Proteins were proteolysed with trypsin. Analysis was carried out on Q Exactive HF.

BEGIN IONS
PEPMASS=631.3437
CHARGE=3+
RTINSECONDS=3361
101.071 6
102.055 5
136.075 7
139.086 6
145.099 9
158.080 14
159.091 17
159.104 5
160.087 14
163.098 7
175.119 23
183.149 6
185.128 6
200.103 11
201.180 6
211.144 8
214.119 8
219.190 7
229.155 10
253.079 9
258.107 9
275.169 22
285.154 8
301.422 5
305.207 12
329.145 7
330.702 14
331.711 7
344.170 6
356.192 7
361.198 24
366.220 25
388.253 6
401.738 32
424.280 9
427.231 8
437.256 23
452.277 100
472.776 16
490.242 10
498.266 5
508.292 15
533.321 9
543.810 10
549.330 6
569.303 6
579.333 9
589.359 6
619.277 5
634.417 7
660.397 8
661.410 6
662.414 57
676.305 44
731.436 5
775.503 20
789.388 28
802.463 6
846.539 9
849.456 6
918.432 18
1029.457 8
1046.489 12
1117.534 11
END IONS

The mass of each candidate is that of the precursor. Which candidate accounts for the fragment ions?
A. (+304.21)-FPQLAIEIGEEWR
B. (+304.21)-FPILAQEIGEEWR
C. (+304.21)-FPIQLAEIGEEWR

B fits best. b and y ions matched in the spectrum: 9 for A, 14 for B and 10 for C.

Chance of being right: 99%
Explained peaks:
y1 175.119
y2 361.198
y3 490.242
y4 619.277
y5 676.305
y6 789.388
y7 918.432
y8 1046.489
y9 1117.534
b1 452.277
b2 549.330
b3 662.414
b4 775.503
b5 846.539
y2-NH3 344.170
y8-NH3 1029.457
a3 634.417
PI-CO internal 183.149
LA internal 185.128
AQ internal 200.103
PI internal 211.144
QE internal 258.107
AQE internal 329.145
imm Q 101.071
imm E 102.055
imm W 159.091